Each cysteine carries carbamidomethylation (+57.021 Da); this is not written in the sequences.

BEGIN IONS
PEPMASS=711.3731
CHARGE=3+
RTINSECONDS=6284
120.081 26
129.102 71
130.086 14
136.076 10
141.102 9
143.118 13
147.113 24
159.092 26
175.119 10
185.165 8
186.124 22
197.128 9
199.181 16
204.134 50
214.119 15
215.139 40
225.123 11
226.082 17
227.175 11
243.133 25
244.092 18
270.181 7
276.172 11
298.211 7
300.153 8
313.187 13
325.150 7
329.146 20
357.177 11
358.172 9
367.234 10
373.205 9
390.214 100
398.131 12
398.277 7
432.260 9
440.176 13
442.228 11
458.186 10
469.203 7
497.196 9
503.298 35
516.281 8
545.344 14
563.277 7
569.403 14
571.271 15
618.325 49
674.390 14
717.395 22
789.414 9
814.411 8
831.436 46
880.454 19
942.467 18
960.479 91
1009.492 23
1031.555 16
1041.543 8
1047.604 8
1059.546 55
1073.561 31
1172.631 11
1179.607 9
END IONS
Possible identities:
* FKGVIEN[Deamidated]GGGVIENVDIWGK 0.98
Modifications: deamidation on N7; Theoretical neutral mass: 2131.0950 Da; Cleavages seen: 15 of 19; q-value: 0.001; Observed mass: 2131.097 Da; Order not shown by the fragments: F1-K2, G3-V4
Explained peaks: y3 390.214, b10 960.479, y1-H2O 129.102, b11 1059.546, y2 204.134, y5 618.325, y7 831.436, int IE-CO 215.139, y4 503.298, y9 1073.561, Imm-F 120.081, Imm-W 159.092, int IE 243.133, y1 147.113, y6 717.395, y2-H2O 186.124, int NVD 329.146, int EN 244.092, b10-H2O 942.467, int EN-H2O 226.082, a11 1031.555, int NV 214.119, y1-NH3 130.086, b6 674.390, b5 545.344, b12 1172.631, b2 276.172, int NVDI 442.228, int IEN 357.177, int IE-H2O 225.123, int ENVD 458.186, b7 789.414, b4 432.260, y7-NH3 814.411, b11-H2O 1041.543, int GVI 270.181, int KGVI 398.277

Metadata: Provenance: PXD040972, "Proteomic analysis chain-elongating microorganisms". Proteins were subjected to digestion with trypsin. Spectra were recorded on Q Exactive using HCD fragmentation.